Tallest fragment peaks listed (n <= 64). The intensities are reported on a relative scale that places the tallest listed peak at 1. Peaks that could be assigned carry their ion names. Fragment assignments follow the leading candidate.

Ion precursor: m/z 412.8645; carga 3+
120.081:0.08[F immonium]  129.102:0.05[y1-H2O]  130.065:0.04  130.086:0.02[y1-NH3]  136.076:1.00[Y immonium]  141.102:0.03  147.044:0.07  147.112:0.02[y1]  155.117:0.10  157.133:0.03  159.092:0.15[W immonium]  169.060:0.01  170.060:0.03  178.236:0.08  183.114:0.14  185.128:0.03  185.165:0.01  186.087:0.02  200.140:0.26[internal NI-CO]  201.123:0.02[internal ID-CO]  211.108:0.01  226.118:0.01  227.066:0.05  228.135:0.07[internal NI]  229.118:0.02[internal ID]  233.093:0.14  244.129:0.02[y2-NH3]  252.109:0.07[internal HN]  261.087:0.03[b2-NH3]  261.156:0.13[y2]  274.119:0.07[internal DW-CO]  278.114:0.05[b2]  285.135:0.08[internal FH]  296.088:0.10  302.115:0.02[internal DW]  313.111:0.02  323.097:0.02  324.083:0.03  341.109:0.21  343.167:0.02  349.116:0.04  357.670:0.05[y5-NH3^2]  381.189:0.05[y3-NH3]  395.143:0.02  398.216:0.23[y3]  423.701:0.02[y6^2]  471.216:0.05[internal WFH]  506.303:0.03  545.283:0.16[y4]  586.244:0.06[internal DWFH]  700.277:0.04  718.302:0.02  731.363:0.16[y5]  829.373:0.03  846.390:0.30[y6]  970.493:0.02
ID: YNIDWFHNK
Confidence in the match: 99%
Molecular formula: C59H77N15O15
Precursor mass error: -0.6 ppm
Bond coverage: 7 of 8
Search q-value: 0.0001
Residues whose order the peaks leave open: Y1-N2

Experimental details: Species listed for the study: Spodoptera frugiperda and Trichoplusia ni. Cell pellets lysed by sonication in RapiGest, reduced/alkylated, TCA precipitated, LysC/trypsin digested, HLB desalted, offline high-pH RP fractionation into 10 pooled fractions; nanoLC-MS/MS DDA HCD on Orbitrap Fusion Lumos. Sample details: strain: High Five; material: cells; extract: tryptic peptides, high pH reversed-phase prefractionated; method: MaxQuant Andromeda peak list, HCD FTMS. The digest was prepared with trypsin. Note that fragments of known charge are reported as if singly charged.